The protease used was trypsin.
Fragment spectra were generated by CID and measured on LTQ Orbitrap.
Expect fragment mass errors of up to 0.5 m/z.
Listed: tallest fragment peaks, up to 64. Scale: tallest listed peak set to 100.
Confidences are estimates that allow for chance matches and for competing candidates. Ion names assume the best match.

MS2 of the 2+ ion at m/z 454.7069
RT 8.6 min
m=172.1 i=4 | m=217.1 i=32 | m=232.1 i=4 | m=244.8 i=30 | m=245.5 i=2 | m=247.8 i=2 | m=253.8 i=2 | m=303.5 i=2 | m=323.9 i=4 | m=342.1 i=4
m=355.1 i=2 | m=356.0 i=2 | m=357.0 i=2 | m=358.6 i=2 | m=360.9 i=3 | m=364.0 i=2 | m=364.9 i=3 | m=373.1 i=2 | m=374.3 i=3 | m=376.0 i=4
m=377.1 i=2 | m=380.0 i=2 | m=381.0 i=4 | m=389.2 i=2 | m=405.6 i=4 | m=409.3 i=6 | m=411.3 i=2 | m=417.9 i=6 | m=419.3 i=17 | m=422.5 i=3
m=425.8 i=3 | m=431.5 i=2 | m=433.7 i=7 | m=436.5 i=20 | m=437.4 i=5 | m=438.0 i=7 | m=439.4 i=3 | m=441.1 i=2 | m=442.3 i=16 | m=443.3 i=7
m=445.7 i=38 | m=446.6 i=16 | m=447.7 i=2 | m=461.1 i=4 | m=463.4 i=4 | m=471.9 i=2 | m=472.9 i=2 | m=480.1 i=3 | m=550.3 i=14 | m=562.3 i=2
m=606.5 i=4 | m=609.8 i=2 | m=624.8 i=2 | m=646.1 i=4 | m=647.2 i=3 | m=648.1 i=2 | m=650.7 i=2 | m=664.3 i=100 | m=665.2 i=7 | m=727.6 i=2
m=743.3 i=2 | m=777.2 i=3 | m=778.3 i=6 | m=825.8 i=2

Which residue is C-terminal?
The residue is arginine (R).

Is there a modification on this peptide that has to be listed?
Yes, list carbamidomethylation on C5.

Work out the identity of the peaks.
463.4: y3; 550.3: y4; 664.3: y5; 606.5: b5; 342.1: b3-NH3; 217.1: a2; 445.7: parent-H2O++; 665.2: y5 M+1

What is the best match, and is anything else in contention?
1. MINSC(+57.02)QR, probability 99%

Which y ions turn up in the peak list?
y3, y4 and y5.

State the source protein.
Branched-chain-amino-acid aminotransferase (C8U37_1301, A0A2T5I8S7), residues 92 to 98.

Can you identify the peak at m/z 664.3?
What appears at m/z 664.3 is y5, namely the last 5 residues (NSCQR), charge 1+.

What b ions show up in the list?
b5.